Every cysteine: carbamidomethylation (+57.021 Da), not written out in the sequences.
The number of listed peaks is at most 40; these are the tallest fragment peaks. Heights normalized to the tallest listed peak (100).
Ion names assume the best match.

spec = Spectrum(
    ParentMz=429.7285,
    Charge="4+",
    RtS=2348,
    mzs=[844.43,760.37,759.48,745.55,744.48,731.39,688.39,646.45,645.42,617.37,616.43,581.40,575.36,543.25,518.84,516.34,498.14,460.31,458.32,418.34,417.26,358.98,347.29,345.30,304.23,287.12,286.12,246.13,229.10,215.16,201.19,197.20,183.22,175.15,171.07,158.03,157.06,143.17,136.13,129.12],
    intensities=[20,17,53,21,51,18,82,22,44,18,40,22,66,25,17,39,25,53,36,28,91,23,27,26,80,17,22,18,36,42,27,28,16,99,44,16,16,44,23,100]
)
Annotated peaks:
175.15: y1
304.23: y2
417.26: y3
516.34: y4
645.42: y5
744.48: y6
731.39: b6
844.43: b7
157.06: y1-H2O
418.34: y3 13C
646.45: y5 13C
745.55: y6 13C
Best hit: NDRTDEIKVEVLER (99%)
Mods: none | Elemental formula: C71H122N22O27 | Mass error: -0.0 ppm | Matched intensity: 35% | Cleavages seen: 8 of 13 | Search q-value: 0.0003 | Residues the ladder does not order: N1-E6

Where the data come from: Sample source (organism): Mycolicibacterium smegmatis. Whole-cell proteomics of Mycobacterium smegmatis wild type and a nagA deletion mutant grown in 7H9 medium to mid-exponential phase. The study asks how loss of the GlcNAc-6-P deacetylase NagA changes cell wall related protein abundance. Sample details: material: whole cells; medium: Middlebrook 7H9; time: mid-exponential phase (OD600 0.8); genotype: wild type. The proteins underwent trypsin digestion. Mass spectrometer used: Orbitrap Fusion. Fragment tolerance: 0.5 m/z.